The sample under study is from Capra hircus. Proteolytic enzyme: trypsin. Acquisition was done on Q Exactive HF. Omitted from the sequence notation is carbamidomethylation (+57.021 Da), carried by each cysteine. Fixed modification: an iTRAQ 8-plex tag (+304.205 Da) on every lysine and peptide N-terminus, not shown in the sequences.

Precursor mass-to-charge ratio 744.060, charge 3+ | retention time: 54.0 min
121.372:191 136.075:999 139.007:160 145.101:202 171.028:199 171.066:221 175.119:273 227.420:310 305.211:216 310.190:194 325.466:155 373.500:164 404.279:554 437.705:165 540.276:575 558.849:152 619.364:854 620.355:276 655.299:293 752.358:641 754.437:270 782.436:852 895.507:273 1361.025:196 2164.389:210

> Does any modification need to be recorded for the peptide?
No modifications to list.

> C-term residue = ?
Arginine, written R.

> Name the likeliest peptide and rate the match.
VTNYILDNLQPDTTYR
Confidence in the match: almost certain, 99%

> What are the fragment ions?
136.075: immonium Y
619.364: b3
782.436: b4
752.358: y6
540.276: y4
404.279: b1
655.299: y5
175.119: y1
895.507: b5
754.437: a4
305.211: cleaved tag

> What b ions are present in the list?
b1, b3, b4 and b5.

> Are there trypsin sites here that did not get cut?
No.

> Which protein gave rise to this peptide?
Fibronectin type-III domain-containing protein 3A (FNDC3A, A0A452ET35), residues 910 to 925 (other genes whose proteins hold it: 2).